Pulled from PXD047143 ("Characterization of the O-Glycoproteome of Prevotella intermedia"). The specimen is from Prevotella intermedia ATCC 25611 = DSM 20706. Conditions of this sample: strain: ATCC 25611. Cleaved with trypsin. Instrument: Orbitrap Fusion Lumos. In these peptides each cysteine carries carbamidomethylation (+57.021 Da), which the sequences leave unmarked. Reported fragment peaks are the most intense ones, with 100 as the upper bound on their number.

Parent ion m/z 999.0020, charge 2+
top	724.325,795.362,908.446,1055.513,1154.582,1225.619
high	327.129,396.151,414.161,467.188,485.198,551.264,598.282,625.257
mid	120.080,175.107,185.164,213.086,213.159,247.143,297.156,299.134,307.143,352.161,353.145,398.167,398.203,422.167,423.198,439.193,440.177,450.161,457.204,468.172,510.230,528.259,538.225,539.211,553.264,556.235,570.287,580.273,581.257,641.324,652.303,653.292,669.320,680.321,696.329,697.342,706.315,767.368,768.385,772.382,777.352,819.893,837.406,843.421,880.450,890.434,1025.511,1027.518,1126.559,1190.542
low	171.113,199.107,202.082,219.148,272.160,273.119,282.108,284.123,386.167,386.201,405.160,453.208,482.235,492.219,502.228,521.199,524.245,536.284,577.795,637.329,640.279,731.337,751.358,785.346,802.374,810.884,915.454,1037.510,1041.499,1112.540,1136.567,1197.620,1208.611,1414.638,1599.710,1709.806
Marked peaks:
mz,ion
908.45,b9
795.36,b8
1225.62,b12
1154.58,b11
724.33,b7
1055.51,b10
485.20,int. PDNSA
327.13,int. PDN
625.26,b6
598.28,int. PDNSAI
414.16,int. PDNS
213.09,int. PD
772.38,y8
880.45,a9
843.42,y9
1027.52,a10
696.33,a7
510.23,b5
439.19,int. AETH
120.08,immonium F
213.16,int. IV
706.32,b7-H2O
890.43,b9-H2O
819.89,b16^2+
777.35,b8-H2O
398.17,int. APDN
352.16,int. HDV
185.16,int. IV-CO
767.37,b15-H2O^2+
423.20,int. HDVA
175.11,y2
528.26,b10^2+
247.14,int. FV
219.15,int. FV-CO
1136.57,b11-H2O
202.08,int. NS
1709.81,b17
284.12,int. APD
492.22,b5-H2O
577.80,b11^2+
273.12,int. NSA
810.88,b16-H2O^2+
482.24,a5
171.11,int. VA
386.20,int. NSAI
272.16,int. SAI
1037.51,b10-H2O
1197.62,a12
453.21,int. THDV
Proposed peptides:
1. AAETHDVAIFVAPDNSAIVG (99%)
Molecular formula: C88H137N23O30
Monoisotopic mass: 1995.9902 Da
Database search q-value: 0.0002
Neutral mass: 1995.989 Da
Order not fixed by the main ion series: A1-H5, P13-S16, V19-G20